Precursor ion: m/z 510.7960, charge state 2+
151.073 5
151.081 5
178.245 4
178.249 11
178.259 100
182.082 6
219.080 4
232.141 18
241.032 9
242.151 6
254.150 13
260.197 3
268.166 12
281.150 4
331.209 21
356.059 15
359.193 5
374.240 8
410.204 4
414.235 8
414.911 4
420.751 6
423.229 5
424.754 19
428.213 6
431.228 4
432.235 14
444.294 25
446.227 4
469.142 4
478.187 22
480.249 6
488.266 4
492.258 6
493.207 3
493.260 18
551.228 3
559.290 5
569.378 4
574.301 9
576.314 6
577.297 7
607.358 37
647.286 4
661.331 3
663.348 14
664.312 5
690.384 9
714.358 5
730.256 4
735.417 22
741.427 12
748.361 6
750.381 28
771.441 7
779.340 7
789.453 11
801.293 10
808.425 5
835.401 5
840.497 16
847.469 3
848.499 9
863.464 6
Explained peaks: y2+ +GR at 232.141, y3+ +V at 331.209, y4+ +I at 444.294, y5+ +Y at 607.358, y6+ +Q at 735.417, y7+ +L at 848.499, y7++ at 424.754, b4+ at 414.235, b5+ +Y at 577.297, b6+ +I at 690.384, b7+ +V at 789.453, b3-H2O+ at 268.166, b5-H2O+ at 559.290, b7-H2O+ at 771.441
Possible sequences:
1. ATLQYIVGR 99%
PTMs: none
Theoretical neutral mass: 1019.5764 Da
Precursor error: +1.0 ppm
Bonds covered: 6 of 8
Protein match: Prolyl endopeptidase (PREP, P48147)
Taxon: Homo sapiens
Neutral mass: 1019.577 Da

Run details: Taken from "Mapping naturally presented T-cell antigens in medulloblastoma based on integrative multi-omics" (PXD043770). Sample species: Homo sapiens. Sample details: material: brain tumor tissue; clinical group: medulloblastoma; extract: HLA class I immunoprecipitation (W6/32). The peptides went into the measurement without being digested by a protease. Precursors were fragmented using CID; instrument: Orbitrap Fusion Lumos.